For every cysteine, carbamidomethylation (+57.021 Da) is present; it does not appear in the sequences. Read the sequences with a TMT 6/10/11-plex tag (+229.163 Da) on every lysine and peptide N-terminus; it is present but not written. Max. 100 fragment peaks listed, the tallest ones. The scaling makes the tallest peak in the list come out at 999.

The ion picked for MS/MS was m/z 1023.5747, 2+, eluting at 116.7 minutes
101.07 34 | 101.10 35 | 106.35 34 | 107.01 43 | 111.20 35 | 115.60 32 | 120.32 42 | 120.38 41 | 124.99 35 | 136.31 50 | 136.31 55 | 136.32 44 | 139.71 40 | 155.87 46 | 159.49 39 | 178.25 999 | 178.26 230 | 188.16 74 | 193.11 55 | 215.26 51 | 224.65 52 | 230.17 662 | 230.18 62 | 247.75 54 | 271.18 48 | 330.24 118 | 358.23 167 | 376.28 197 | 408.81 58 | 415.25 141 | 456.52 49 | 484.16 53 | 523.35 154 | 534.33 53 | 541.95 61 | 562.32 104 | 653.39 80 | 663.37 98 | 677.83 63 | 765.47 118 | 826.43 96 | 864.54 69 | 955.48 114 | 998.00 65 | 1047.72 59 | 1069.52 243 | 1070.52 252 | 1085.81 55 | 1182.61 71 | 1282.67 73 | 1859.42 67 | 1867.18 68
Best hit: QGFTYENIVLEFK
Probability: 0.99
PTMs: only the fixed ones
Elemental formula: C91[13C]8H150N18[15N]2O26
Calculated monoisotopic mass: 2045.1239 Da
Error: +5.3 ppm
Matched intensity: 47%
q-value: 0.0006
Protein: Putative aminopeptidase (Dhaf_2391, B8FTI6)
Residues: 239-251
Species: Desulfitobacterium hafniense
Precursor neutral mass: 2045.135 Da
Peaks accounted for: 376.28 (y1); 523.35 (y2); 765.47 (y4); 864.54 (y5); 358.23 (b1); 415.25 (b2); 562.32 (b3); 663.37 (b4); 826.43 (b5); 955.48 (b6); 1069.52 (b7); 1182.61 (b8); 330.24 (a1); 534.33 (a3); 230.17 (cleaved tag); 1070.52 (b7 iso1)

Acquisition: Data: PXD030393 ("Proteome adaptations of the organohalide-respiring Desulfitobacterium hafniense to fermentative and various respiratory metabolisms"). The biological material was derived from Desulfitobacterium hafniense DCB-2. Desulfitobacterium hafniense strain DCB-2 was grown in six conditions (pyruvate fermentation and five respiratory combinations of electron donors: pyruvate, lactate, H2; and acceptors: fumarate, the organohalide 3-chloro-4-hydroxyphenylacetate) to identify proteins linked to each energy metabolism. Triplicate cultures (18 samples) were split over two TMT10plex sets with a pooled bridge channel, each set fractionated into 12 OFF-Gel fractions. Sample details: strain: DCB-2; material: cells; extract: OFF-Gel peptide fraction; fraction: 02. Enzymatic digestion was performed using trypsin. Fragmentation: HCD; instrument: Orbitrap Fusion Lumos.